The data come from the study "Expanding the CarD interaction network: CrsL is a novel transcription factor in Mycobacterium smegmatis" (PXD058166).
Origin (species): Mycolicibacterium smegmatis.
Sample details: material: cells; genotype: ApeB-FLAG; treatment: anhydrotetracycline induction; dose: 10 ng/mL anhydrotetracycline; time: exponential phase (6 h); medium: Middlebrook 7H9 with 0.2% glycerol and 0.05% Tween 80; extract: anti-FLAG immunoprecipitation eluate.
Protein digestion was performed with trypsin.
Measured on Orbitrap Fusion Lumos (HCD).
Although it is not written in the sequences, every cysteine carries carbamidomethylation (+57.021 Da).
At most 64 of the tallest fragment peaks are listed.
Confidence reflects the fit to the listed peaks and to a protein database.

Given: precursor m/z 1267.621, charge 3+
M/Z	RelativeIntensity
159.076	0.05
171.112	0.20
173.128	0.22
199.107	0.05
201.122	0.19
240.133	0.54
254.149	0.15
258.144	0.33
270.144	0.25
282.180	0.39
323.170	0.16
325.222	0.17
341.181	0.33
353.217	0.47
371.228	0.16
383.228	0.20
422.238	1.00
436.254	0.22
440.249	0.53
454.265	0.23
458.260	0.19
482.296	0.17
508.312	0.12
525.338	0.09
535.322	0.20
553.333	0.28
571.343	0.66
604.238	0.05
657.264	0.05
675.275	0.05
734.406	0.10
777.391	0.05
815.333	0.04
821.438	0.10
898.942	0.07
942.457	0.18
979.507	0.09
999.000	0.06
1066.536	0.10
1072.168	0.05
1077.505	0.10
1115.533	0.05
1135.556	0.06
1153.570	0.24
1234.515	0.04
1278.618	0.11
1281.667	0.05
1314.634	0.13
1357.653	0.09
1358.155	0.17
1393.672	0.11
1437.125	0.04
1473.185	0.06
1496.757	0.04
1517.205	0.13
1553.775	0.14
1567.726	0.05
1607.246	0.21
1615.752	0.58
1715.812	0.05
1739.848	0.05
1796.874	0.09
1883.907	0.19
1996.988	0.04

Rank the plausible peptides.
VASISLPTSCASAGTQCLISGWGNTKSSGTSYPDVLK - 0.99

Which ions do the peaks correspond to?
159.076: internal-AS; 171.112: b2; 173.128: internal-SI-28; 199.107: internal-PT; 201.122: internal-SI; 240.133: b3-18; 258.144: b3; 353.217: b4-18; 371.228: b4; 440.249: b5-18; 458.260: b5; 553.333: b6-18; 571.343: b6; 604.238: internal-PTSCAS; 734.406: y6; 777.391: y15^2; 821.438: y7; 898.942: y17^2; 942.457: y18^2; 979.507: y9; 999.000: y19^2; 1066.536: y10; 1135.556: y21^2; 1153.570: y11; 1278.618: y24^2; 1281.667: y12; 1357.653: y26^2; 1358.155: y26^2 13C; 1473.185: y28^2; 1496.757: y14; 1553.775: y15; 1607.246: b32-17^2; 1615.752: b32^2; 1715.812: y33^2; 1739.848: y16; 1796.874: y17; 1883.907: y18; 1996.988: y19